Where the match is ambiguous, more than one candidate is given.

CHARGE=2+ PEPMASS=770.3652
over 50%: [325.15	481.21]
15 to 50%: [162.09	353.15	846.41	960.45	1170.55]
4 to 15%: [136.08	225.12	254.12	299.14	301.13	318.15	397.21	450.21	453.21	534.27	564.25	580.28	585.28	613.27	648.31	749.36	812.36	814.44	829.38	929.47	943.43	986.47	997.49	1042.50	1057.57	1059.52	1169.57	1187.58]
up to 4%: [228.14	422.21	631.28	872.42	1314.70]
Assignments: y3 at 397.21; y4 at 534.27; y5 at 648.31; y6 at 749.36; y7 at 846.41; y8 at 960.45; y9 at 1059.52; y10 at 1187.58; b2 at 353.15; b3 at 481.21; b4 at 580.28; y5-NH3 at 631.28; y7-NH3 at 829.38; y8-NH3 at 943.43; y9-NH3 at 1042.50; y10-H2O at 1169.57; y10-NH3 at 1170.55; y10-H2O^2 at 585.28; a1 at 162.09; a2 at 325.15; a3 at 453.21; QV internal at 228.14; HY internal at 301.13; PTNH internal at 450.21; PTNHY internal at 613.27; imm(Y) at 136.08
Candidate: (+26.02)-YYQVNPTNHYSK
Certainty: good, 85%
Competing matches: other (speculative, 15%)
Theoretical neutral mass: 1538.7154 Da
Mass error: +0.3 ppm
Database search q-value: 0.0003
Protein: Beta-1,3-glucanase-like protein Glycoside hydrolase family 64 (Fjoh_4176, A5FC90)
Measured neutral mass: 1538.716 Da
Stretches of unproven order: Y1-Y2, Y10-K12

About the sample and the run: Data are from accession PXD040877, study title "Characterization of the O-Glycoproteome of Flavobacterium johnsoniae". Sampled organism(s): Flavobacterium johnsoniae UW101. The sample: strain: UW101; extract: SDS-PAGE gel bands, trypsin digest. The enzyme used for digestion was trypsin. Spectrometer: Orbitrap Fusion Lumos.